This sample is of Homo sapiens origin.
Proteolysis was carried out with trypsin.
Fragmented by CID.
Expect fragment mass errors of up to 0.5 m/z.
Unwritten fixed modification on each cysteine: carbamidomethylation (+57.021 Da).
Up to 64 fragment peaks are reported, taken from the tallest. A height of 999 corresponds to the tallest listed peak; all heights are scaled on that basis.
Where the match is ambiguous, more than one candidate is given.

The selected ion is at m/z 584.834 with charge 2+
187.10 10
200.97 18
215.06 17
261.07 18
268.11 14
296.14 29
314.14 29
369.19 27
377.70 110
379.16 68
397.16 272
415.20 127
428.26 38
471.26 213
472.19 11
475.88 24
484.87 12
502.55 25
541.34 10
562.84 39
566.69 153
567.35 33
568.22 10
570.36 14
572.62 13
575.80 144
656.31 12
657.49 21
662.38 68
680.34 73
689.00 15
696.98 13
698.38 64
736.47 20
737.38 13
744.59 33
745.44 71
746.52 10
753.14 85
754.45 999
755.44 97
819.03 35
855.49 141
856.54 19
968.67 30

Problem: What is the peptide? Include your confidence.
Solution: EALTPSVPINK, probability 0.99

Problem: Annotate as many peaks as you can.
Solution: 471.26 [y4] | 657.49 [y6] | 754.45 [y7] | 377.70 [y7(2+)] | 855.49 [y8] | 428.26 [y8(2+)] | 968.67 [y9] | 314.14 [b3] | 415.20 [b4] | 698.38 [b7] | 736.47 [y7-H2O] | 475.88 [y9-H2O(2+)] | 296.14 [b3-H2O] | 397.16 [b4-H2O] | 680.34 [b7-H2O] | 575.80 [parent-H2O(2+)] | 472.19 [y4 13C] | 755.44 [y7 13C] | 856.54 [y8 13C]